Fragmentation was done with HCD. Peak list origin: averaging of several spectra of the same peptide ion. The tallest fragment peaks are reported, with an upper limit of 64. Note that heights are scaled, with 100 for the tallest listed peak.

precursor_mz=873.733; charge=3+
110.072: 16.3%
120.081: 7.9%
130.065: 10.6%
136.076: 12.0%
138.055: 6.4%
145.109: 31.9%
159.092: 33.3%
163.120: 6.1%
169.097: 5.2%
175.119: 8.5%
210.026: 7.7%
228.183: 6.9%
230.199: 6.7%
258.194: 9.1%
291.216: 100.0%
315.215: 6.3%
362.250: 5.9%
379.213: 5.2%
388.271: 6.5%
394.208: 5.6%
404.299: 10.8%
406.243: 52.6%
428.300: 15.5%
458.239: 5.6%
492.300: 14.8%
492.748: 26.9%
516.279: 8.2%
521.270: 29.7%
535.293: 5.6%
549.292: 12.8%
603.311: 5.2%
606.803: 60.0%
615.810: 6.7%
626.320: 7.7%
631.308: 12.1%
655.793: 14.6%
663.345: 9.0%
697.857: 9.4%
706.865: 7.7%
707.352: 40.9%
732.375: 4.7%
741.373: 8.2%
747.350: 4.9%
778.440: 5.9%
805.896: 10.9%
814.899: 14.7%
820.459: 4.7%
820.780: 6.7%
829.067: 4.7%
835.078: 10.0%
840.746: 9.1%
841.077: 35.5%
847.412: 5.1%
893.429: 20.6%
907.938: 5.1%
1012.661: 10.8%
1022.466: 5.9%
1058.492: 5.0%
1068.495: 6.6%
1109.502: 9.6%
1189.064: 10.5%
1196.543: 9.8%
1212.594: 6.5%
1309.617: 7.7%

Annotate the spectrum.
291.216	y_1 +K[iTRAQ4plex]
406.243	y_2 +D
521.270	y_3 +D
707.352	y_4 +W
893.429	y_5 +W
1022.466	y_6 +E
1109.502	y_7 +S
1196.543	y_8 +S
1309.617	y_9 +I
258.194	b_1 +[iTRAQ4plex]-L
516.279	b_3 +EE
631.308	b_4 +D
394.208	b_5++ +R
458.239	b_6++ +Q
655.793	b_9++ +S[Phospho]LD
492.748	b_7-H3PO4++
549.292	b_8-H3PO4++
1212.594	b_9-H3PO4
606.803	b_9-H3PO4++
663.345	b_10-H3PO4++
706.865	b_11-H3PO4++
814.899	b_13-H3PO4++
907.938	b_14-H3PO4++
1058.492	b_16-H3PO4++
230.199	a_1
603.311	a_4
841.077	parent-H3PO4+++
159.092	immonium W
145.109	tag ion

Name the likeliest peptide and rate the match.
{"[iTRAQ4plex]-LEEDRQS[Phospho]LDISSEWWDDK[iTRAQ4plex]": "99%"}

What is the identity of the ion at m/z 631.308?
At m/z 631.308: b_4, corresponding to the first 4 residues (LEED), charge 1+.

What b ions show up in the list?
b1, b3, b4, b5, b6 and b9.